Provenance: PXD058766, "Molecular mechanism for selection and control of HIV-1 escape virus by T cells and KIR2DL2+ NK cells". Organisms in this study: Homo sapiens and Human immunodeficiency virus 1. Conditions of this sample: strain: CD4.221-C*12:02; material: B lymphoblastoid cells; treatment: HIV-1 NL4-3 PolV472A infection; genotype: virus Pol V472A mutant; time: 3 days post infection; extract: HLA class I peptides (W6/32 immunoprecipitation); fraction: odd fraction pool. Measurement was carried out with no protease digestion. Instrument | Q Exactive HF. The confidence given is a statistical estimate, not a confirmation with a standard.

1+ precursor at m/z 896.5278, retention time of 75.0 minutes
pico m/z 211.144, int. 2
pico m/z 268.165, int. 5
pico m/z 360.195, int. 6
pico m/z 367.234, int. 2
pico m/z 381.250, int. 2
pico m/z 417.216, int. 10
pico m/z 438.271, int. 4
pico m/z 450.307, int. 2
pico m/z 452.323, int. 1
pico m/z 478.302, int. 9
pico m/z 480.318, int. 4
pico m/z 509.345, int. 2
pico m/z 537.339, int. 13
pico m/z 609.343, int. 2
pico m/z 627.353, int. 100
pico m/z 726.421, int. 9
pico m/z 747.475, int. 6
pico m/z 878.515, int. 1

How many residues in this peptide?
9 amino acid residues.

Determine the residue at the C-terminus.
M (methionine).

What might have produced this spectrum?
VAVPLGPIM 0.99

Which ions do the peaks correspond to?
360.195 -> y(3), 417.216 -> y(4), 627.353 -> y(6), 726.421 -> y(7), 367.234 -> b(4), 480.318 -> b(5), 537.339 -> b(6), 747.475 -> b(8), 452.323 -> a(5), 509.345 -> a(6), 878.515 -> prec-18, 211.144 -> internal-PL, 268.165 -> internal-AVP, 381.250 -> internal-AVPL, 478.302 -> internal-PLGPI

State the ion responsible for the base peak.
The peak at m/z 627.353 is y(6): the last 6 residues (PLGPIM), charge 1+.